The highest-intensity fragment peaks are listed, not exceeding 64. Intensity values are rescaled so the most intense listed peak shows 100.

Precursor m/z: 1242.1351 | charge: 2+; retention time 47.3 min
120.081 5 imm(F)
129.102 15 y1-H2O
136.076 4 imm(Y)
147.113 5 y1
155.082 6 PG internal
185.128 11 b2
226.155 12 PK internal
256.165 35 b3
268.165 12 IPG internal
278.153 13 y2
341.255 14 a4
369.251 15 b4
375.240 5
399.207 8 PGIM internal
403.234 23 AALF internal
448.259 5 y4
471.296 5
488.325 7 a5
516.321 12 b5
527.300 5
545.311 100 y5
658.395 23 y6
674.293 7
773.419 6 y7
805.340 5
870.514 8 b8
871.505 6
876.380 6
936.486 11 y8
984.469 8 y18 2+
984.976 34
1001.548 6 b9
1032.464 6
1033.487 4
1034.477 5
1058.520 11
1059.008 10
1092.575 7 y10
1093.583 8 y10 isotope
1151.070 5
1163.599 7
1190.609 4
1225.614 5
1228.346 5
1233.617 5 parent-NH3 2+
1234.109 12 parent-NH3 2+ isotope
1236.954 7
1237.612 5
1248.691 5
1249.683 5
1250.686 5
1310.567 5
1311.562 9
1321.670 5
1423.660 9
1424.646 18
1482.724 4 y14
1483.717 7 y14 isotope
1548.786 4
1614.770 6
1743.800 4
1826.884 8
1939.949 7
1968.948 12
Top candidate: IAALFPKEMGMMAGVYDIPGIMK
Confidence: very strong
Competing matches: n/a
Formula: C113H183N25O29S4
Bonds covered: 14 of 22
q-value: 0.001
Taxon: Akkermansia muciniphila
Measured neutral mass: 2482.256 Da
Order not shown by the fragments: I1-A2, P6-E8, G10-A13, G14-V15, G20-I21

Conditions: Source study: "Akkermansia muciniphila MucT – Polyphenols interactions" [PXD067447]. This sample is of Akkermansia muciniphila ATCC BAA-835 origin. Sample conditions: strain: MucT (ATCC BAA-835); material: cells; medium: basal medium; treatment: vehicle control; time: 21 h. The proteins underwent trypsin digestion. Fragmentation by HCD; spectra measured on Orbitrap Exploris 480.